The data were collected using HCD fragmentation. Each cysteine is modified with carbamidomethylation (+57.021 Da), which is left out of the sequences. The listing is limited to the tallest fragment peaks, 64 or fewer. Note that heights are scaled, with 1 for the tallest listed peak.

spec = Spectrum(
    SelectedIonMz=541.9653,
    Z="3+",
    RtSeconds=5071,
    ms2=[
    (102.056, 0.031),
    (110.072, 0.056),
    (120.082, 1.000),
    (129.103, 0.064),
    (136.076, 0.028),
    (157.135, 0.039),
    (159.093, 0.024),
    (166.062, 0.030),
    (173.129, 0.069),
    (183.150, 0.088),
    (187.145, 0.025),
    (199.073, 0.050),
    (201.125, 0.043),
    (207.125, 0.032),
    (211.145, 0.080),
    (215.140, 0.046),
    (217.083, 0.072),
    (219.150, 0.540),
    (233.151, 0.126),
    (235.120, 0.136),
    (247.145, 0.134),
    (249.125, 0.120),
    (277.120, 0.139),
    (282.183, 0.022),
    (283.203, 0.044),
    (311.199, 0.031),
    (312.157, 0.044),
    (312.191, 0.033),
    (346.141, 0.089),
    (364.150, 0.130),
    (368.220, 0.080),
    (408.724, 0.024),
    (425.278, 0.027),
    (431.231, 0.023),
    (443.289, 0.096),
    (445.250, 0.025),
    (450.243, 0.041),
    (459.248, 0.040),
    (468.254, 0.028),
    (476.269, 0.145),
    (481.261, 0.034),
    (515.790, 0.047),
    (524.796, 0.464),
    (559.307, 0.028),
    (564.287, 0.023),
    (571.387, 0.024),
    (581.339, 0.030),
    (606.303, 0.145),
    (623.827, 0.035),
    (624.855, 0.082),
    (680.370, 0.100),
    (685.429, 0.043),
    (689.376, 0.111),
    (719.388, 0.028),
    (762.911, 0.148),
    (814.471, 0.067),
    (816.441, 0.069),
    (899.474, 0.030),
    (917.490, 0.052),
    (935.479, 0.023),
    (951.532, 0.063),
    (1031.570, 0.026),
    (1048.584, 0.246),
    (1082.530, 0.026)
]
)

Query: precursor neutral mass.
Evaluating 3 × (m/z − 1.00728) gives 1622.874 Da.

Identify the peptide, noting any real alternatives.
VFQ(+0.98)SLPHENKPLTL, probability 99%

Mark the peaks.
- 233.151: y2
- 443.289: y4
- 571.387: y5
- 685.429: y6
- 814.471: y7
- 951.532: y8
- 476.269: y8^2
- 1048.584: y9
- 524.796: y9^2
- 581.339: y10^2
- 624.855: y11^2
- 689.376: y12^2
- 762.911: y13^2
- 247.145: b2
- 215.140: y2-H2O
- 425.278: y4-H2O
- 515.790: y9-H2O^2
- 680.370: y12-H2O^2
- 219.150: a2
- 173.129: internal SL-CO
- 183.150: internal LP-CO
- 199.073: internal Q(+0.98)S-H2O
- 201.125: internal SL
- 207.125: internal PH-CO
- 211.145: internal LP
- 217.083: internal Q(+0.98)S
- 235.120: internal PH
- 249.125: internal FQ(+0.98)-CO
- 277.120: internal FQ(+0.98)
- 312.191: internal PLT
- 346.141: internal FQ(+0.98)S-H2O
- 364.150: internal FQ(+0.98)S
- 606.303: internal PHENK
- 102.056: imm. E
- 110.072: imm. H
- 120.082: imm. F